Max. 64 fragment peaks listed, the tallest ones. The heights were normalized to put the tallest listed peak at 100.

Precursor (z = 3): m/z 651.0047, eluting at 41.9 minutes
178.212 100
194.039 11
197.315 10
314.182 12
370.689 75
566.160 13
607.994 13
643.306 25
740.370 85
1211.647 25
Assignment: AK[+114.0429]IQDK[+114.0429]EGIPPDQQR
Probability: 40%
Precursor neutral mass: 1949.992 Da
Peak identities: y6 740.370, y6^2+ 370.689, b2 314.182, b9 1211.647

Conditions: The biological material was derived from Homo sapiens. Recorded for this sample: strain: HEK293T; material: cells; extract: K-ε-GG ubiquitin remnant peptide enrichment. Protease for the digest: trypsin. Acquisition details: instrument Orbitrap Fusion Lumos, fragmentation HCD.